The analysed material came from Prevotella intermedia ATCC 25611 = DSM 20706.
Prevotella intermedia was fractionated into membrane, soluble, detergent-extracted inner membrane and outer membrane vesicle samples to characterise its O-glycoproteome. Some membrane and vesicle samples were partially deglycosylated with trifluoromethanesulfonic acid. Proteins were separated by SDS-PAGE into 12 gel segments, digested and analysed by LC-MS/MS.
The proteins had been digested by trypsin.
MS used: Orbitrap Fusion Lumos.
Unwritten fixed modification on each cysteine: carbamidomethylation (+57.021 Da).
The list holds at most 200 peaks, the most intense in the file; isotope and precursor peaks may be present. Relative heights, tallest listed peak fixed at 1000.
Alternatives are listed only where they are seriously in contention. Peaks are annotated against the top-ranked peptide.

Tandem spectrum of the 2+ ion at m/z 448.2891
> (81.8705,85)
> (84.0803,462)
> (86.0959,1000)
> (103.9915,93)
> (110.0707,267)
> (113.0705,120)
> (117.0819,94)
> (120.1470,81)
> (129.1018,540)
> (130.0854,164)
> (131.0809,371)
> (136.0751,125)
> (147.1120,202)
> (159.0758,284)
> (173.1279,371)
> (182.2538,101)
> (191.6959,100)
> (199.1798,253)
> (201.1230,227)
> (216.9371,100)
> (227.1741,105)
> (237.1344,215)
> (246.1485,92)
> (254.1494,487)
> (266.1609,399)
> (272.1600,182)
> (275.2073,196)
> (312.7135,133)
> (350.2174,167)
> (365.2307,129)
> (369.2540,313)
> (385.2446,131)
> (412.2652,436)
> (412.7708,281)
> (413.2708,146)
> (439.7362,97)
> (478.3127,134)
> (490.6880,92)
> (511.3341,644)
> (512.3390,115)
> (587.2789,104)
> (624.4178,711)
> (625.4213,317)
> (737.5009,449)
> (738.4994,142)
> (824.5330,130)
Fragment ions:
147.11: y1 +K
275.21: y2 +K
412.27: y3 +H
511.33: y4 +V
624.42: y5 +L
312.71: y5^2
737.50: y6 +L
369.25: y6^2
824.53: y7 +S
159.08: b2 +AS
272.16: b3 +L
385.24: b4 +L
129.10: y1-H2O
130.09: y1-NH3
254.15: b3-H2O
131.08: a2
173.13: int(SL-CO)
199.18: int(LL-CO)
201.12: int(SL)
227.17: int(LL)
237.13: int(VH)
266.16: int(HK)
350.22: int(LVH)
365.23: int(VHK)
478.31: int(LVHK)
84.08: K-NH3 immonium
86.10: L/I immonium
110.07: H immonium
413.27: y3 isotope
512.34: y4 isotope
625.42: y5 isotope
738.50: y6 isotope
Top hit: ASLLVHKK (0.99)
Mods: none | Theoretical neutral mass: 894.5651 Da | Precursor error: -1.6 ppm | Backbone bonds with an ion: 7 of 7 | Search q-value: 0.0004 | Measured neutral mass: 894.564 Da | Specificity: one end was not made by the enzyme | Order not fixed by the main ion series: none